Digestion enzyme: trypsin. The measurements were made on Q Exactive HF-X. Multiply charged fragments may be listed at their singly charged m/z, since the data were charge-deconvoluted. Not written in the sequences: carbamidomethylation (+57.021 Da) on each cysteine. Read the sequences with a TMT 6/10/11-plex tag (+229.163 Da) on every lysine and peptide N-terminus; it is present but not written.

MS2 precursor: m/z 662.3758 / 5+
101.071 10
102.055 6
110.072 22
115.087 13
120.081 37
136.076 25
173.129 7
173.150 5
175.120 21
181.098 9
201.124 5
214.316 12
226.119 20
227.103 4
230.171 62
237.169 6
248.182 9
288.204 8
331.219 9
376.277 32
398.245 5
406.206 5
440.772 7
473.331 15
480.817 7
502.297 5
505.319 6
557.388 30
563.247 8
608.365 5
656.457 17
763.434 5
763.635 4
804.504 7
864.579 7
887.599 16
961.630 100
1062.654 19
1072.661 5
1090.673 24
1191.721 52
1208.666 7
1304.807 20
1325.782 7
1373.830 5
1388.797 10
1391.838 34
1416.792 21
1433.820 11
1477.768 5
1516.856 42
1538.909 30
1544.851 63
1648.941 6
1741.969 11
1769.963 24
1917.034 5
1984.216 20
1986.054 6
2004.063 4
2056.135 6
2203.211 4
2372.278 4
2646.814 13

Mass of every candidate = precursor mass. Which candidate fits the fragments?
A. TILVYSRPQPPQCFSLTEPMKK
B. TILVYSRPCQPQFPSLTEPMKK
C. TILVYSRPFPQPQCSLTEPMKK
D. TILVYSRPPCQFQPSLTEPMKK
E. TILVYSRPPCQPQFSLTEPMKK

Option E.

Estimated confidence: 99%
Interpreted peaks: y1 +K (376.277), y3 +MK (864.579), y4 +P (961.630), y5 +E (1090.673), y6 +T (1191.721), y7 +L (1304.807), y8 +S (1391.838), y9 +F (1538.909), b1 +T (331.219), b3 +IL (557.388), b4 +V (656.457), b7 +YSR (1062.654), b10 +PPC (1416.792), b11 +Q (1544.851), b13 +PQ (1769.963), b14 +F (1917.034), b15 +S (2004.063), y5-H2O (1072.661), y8-H2O (1373.830), b15-H2O (1986.054), a10 (1388.797), a11 (1516.856), a13 (1741.969), internal-SL-CO (173.129), internal-SL (201.124), internal-QP (226.119), internal-EP (227.103), immonium Q (101.071), immonium E (102.055), immonium F (120.081), immonium Y (136.076), whole tag (230.171)